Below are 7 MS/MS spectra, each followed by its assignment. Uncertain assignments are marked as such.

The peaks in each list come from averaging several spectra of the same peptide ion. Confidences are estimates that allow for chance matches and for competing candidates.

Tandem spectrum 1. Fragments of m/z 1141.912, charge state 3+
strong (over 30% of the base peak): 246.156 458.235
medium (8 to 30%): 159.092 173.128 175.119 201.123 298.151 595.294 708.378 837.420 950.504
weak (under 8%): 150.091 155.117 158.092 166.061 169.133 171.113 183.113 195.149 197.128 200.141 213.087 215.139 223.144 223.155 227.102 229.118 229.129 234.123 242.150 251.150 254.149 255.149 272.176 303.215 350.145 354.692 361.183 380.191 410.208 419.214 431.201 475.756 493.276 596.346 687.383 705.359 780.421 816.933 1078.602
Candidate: TAEEAIFAAH[Phospho]LAREALGTNWLKLEIHPDAR
Estimated probability: 90%
Modified residues: phosphorylation on H10 | Monoisotopic mass: 3422.7136 Da | Intensity explained: 81% | Protein match: Thiazole synthase (thiG, P30139) | Position in protein: 74-103 | Order not shown by the fragments: T1-W20
Peak identities: 158.092 -> y1-NH3 | 159.092 -> Imm-W | 171.113 -> internal LG | 175.119 -> y1 | 213.087 -> internal PD | 223.155 -> internal IH-CO | 229.129 -> y2-NH3 | 242.150 -> internal ALG | 246.156 -> y2 | 251.150 -> internal IH | 298.151 -> y5++ | 350.145 -> internal HPD | 354.692 -> y6++ | 361.183 -> y3 | 380.191 -> internal EIH | 410.208 -> y7-H2O++ | 419.214 -> y7++ | 458.235 -> y4 | 475.756 -> y8++ | 493.276 -> internal LEIH | 595.294 -> y5 | 596.346 -> y10++ | 708.378 -> y6 | 816.933 -> y14-NH3++ | 837.420 -> y7 | 950.504 -> y8 | 1078.602 -> y9

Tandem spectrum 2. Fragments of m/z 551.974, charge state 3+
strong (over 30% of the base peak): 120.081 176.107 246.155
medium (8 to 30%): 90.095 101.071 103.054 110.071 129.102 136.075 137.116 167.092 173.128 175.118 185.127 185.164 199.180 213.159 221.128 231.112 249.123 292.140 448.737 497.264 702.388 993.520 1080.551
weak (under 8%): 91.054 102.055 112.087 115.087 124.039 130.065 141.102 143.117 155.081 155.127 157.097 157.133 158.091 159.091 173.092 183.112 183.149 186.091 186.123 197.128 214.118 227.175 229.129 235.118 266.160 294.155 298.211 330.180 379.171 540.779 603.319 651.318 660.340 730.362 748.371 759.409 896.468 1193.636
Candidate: FTVLISPH[Carbamidomethyl]VNKDAR
Estimated probability: 55%
Other possibilities: FTVLISPHVNK[Carbamidomethyl]DAR (prob. 35%); FTVLISPHVNKD[Carbamidomethyl]AR (prob. 5%)
The site of the modification is ambiguous.
Protein match: Small ribosomal subunit protein uS10 (rpsJ, P0A7R5) | Position in protein: 49-62
Peak identities (first sequence): 110.071 -> Imm-H | 112.087 -> Imm-R-NH3 | 120.081 -> Imm-F | 158.091 -> y1-NH3 | 175.118 -> y1 | 185.164 -> internal VL-CO | 186.123 -> internal VN-CO | 199.180 -> internal LI-CO | 213.159 -> internal VL | 214.118 -> internal VN | 221.128 -> a2 | 227.175 -> internal LI | 229.129 -> y2-NH3 | 231.112 -> b2-H2O | 246.155 -> y2 | 249.123 -> b2 | 266.160 -> internal H[Carbamidomethyl]V-CO | 292.140 -> internal PH[Carbamidomethyl] | 294.155 -> internal H[Carbamidomethyl]V | 330.180 -> b3-H2O | 379.171 -> internal SPH[Carbamidomethyl] | 448.737 -> y7++ | 497.264 -> y8++ | 540.779 -> y9++ | 603.319 -> y5 | 702.388 -> y6 | 748.371 -> internal PH[Carbamidomethyl]VNKD | 896.468 -> y7 | 993.520 -> y8 | 1080.551 -> y9 | 1193.636 -> y10

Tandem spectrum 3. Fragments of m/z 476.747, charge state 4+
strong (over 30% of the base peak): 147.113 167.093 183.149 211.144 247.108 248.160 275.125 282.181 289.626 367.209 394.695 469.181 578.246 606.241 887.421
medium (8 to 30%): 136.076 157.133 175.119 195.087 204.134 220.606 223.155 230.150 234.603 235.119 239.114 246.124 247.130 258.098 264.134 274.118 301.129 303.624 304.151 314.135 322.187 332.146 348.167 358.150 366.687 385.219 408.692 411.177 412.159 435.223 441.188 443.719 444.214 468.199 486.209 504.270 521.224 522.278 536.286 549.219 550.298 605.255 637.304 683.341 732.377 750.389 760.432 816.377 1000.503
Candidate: QYH[Carbamidomethyl]HPLAIHLDHHTK
Estimated probability: 80%
Other possibilities: QYHH[Carbamidomethyl]PLAIHLDHHTK (prob. 10%); [Carbamidomethyl]-QYHHPLAIHLDHHTK (prob. 5%)
The site of the modification is ambiguous.
Protein match: D-tagatose-1,6-bisphosphate aldolase subunit GatY (gatY, P0C8J6) | Position in protein: 72-86
Peak identities (first sequence): 136.076 -> Imm-Y | 147.113 -> y1 | 183.149 -> internal PL-CO | 211.144 -> internal PL | 230.150 -> y2-H2O | 234.603 -> b3-H2O++ | 235.119 -> internal HP | 239.114 -> internal HT | 247.130 -> internal HH-CO | 248.160 -> y2 | 264.134 -> a2 | 274.118 -> b2-H2O | 275.125 -> internal HH | 282.181 -> internal PLA | 303.624 -> b4-NH3++ | 304.151 -> internal H[Carbamidomethyl]H-CO | 322.187 -> internal AIH | 332.146 -> internal H[Carbamidomethyl]H | 358.150 -> internal YH[Carbamidomethyl] | 367.209 -> y3-H2O | 385.219 -> y3 | 408.692 -> b6-NH3++ | 435.223 -> y7-H2O++ | 443.719 -> b7-H2O++ | 468.199 -> b3-H2O | 469.181 -> b3-NH3 | 486.209 -> b3 | 504.270 -> y4-H2O | 522.278 -> y4 | 536.286 -> y9++ | 605.255 -> b4-H2O | 606.241 -> b4-NH3 | 637.304 -> y5 | 683.341 -> b11-NH3++ | 732.377 -> y6-H2O | 750.389 -> y6 | 816.377 -> b6-NH3

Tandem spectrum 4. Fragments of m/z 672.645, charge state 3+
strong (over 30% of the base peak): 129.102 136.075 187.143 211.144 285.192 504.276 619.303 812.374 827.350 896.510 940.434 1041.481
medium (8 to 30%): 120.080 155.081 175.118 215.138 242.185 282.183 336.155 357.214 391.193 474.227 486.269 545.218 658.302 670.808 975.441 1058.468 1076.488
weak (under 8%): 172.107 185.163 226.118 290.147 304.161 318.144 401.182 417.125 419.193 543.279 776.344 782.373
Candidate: LKDGEDPGYTLY[Nitro]DLSER
Estimated probability: 99%
Modified residues: nitration on Y12 | Monoisotopic mass: 2014.9120 Da | Intensity explained: 66% | Order not shown by the fragments: L1-K2, G4-E5, P7-G8
Peak identities: 136.075 -> Imm-Y | 155.081 -> internal PG | 175.118 -> y1 | 187.143 -> internal TL-CO | 215.138 -> internal TL | 242.185 -> b2 | 304.161 -> y2 | 318.144 -> internal PGY | 357.214 -> b3 | 391.193 -> y3 | 417.125 -> internal DGED | 419.193 -> internal PGYT | 486.269 -> y4-H2O | 504.276 -> y4 | 543.279 -> b5 | 619.303 -> y5 | 658.302 -> b6 | 670.808 -> y11-H2O++ | 812.374 -> b8 | 827.350 -> y6 | 940.434 -> y7 | 975.441 -> b9 | 1041.481 -> y8 | 1058.468 -> b10-H2O | 1076.488 -> b10

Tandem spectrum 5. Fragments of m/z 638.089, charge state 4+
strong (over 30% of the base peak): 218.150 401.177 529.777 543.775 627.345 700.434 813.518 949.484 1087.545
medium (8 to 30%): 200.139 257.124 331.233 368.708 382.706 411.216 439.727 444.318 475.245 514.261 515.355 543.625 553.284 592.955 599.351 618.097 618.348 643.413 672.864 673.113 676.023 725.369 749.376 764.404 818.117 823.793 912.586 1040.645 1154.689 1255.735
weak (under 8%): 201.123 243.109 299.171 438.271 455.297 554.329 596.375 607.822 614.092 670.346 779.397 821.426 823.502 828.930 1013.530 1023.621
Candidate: REDLLHGGAHKT[Phospho]NQVLGQALLAK
Estimated probability: 99%
Modified residues: phosphorylation on T12 | Monoisotopic mass: 2548.3275 Da | Intensity explained: 68% | Protein match: Tryptophan synthase beta chain (trpB, P0A879) | Position in protein: 77-99 | Order not shown by the fragments: R1-D3, A22-K23
Peak identities: 200.139 -> y2-H2O | 201.123 -> y2-NH3 | 218.150 -> y2 | 243.109 -> internal NQ | 257.124 -> internal GQA | 299.171 -> internal LGQ | 331.233 -> y3 | 382.706 -> b6++ | 401.177 -> b3 | 411.216 -> b7++ | 439.727 -> b8++ | 444.318 -> y4 | 475.245 -> b9++ | 514.261 -> b4 | 515.355 -> y5 | 543.775 -> b10++ | 599.351 -> a5 | 607.822 -> b11++ | 627.345 -> b5 | 643.413 -> y6 | 700.434 -> y7 | 764.404 -> b6 | 813.518 -> y8 | 821.426 -> b7 | 912.586 -> y9 | 949.484 -> b9 | 1023.621 -> y10-NH3 | 1040.645 -> y10 | 1154.689 -> y11

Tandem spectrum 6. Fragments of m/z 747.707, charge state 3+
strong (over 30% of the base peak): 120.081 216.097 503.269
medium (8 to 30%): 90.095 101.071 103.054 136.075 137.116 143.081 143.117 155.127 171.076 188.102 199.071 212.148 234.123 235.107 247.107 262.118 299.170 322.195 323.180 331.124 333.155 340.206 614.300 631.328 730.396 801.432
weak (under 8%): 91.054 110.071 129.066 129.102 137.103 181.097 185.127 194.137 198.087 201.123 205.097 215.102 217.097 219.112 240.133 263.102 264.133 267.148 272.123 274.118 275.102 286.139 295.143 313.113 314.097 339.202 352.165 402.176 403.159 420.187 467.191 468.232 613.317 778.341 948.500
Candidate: NTDFFGLVDGLNFAVQYQGK[Label:13C(6)15N(2)]
Estimated probability: 99%
Modified residues: a heavy SILAC label on K20 | Monoisotopic mass: 2240.0993 Da | Intensity explained: 77% | Protein match: Outer membrane porin C (ompC, P06996) | Position in protein: 154-173 | Order not shown by the fragments: N1-T2, F4-N12
Peak identities: 101.071 -> Imm-Q | 120.081 -> Imm-F | 136.075 -> Imm-Y | 137.116 -> y1-H2O | 155.127 -> y1 | 188.102 -> a2 | 194.137 -> y2-H2O | 198.087 -> b2-H2O | 199.071 -> b2-NH3 | 205.097 -> internal FG | 212.148 -> y2 | 215.102 -> internal VD | 216.097 -> b2 | 217.097 -> b2 iso1 | 219.112 -> internal FA | 234.123 -> internal NF-CO | 235.107 -> internal DF-CO | 262.118 -> internal NF | 263.102 -> internal DF | 267.148 -> internal FF-CO | 272.123 -> internal VDG | 286.139 -> internal DGL | 295.143 -> internal FF | 299.170 -> internal AVQ | 313.113 -> b3-H2O | 314.097 -> b3-NH3 | 322.195 -> y3-H2O | 323.180 -> y3-NH3 | 331.124 -> b3 | 333.155 -> internal NFA | 340.206 -> y3 | 352.165 -> internal FFG | 420.187 -> internal QYQ | 467.191 -> internal DFFG | 503.269 -> y4 | 614.300 -> y5-NH3 | 631.328 -> y5 | 730.396 -> y6 | 778.341 -> b7-NH3 | 801.432 -> y7 | 948.500 -> y8

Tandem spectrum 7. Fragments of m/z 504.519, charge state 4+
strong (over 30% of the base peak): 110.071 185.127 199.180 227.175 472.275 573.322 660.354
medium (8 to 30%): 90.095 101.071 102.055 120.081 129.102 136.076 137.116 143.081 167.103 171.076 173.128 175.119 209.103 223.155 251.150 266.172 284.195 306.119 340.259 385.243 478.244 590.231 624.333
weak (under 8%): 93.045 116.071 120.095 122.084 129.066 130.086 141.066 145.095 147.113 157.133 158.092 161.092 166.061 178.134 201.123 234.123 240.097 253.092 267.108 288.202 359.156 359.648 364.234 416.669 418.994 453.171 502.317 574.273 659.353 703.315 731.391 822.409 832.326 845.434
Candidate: ILILHADHEQNASTSTVR[Label:13C(6)15N(4)]
Estimated probability: 99%
Modified residues: a heavy SILAC label on R18 | Monoisotopic mass: 2014.0471 Da | Intensity explained: 65% | Protein match: Citrate synthase (gltA, P0ABH7) | Position in protein: 223-240 | Order not shown by the fragments: L4-Q10
Peak identities: 101.071 -> Imm-Q | 102.055 -> Imm-E | 110.071 -> Imm-H | 173.128 -> internal TV-CO | 185.127 -> y1 | 199.180 -> a2 | 201.123 -> internal TV | 209.103 -> internal HA | 223.155 -> internal LH-CO | 227.175 -> b2 | 251.150 -> internal LH | 253.092 -> internal DH | 267.108 -> internal HE | 284.195 -> y2 | 340.259 -> b3 | 364.234 -> internal ILH | 385.243 -> y3 | 453.171 -> internal ADHE | 472.275 -> y4 | 478.244 -> y9-H2O++ | 573.322 -> y5 | 660.354 -> y6 | 731.391 -> y7 | 845.434 -> y8

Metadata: The sample originates from Escherichia coli. Fragmentation was carried out by HCD.